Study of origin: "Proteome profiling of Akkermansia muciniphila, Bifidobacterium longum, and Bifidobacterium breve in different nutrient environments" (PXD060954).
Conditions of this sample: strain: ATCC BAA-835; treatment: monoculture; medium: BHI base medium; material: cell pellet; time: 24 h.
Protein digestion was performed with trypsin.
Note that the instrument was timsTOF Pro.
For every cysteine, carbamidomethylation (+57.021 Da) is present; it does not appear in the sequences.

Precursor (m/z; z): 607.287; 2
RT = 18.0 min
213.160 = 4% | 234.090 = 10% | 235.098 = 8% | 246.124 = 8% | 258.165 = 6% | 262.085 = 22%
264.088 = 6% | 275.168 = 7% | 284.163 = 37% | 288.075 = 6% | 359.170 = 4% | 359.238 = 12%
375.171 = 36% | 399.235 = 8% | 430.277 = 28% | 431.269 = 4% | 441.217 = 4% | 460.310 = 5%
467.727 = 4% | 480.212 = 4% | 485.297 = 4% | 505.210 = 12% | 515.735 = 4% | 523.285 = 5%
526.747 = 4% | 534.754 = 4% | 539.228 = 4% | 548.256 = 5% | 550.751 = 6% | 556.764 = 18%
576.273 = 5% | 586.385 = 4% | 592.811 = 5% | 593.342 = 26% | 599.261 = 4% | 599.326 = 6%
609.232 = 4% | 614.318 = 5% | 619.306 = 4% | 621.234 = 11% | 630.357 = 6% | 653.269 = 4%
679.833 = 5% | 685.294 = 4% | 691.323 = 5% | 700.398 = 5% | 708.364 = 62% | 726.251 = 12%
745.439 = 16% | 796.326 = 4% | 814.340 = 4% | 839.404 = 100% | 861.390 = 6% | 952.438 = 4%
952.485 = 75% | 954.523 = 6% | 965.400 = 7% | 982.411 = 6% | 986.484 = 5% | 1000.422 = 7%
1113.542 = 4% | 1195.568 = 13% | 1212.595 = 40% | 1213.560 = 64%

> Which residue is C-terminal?
R = arginine.

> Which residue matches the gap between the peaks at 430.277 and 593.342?
It works out to 163.065, which fits tyrosine (Y) (residue mass 163.063).

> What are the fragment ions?
y3 +ALR (359.24), y4 +A (430.28), y5 +Y (593.34), y6 +D (708.36), y7 +M (839.40), y8 +L (952.49), y9++ +C (556.76), b2 +TC (262.09), b3 +L (375.17), b5 +MD (621.23), y9-NH3++ (548.26), a2 (234.09), p (1213.56)

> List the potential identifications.
- TCLMDYAALR (confidence 99%)

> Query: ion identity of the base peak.
The signal at m/z 839.404 is annotated y7: the last 7 residues (MDYAALR), charge 1+.

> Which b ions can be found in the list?
b2, b3 and b5.

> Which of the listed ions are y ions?
y3, y4, y5, y6, y7, y8 and y9.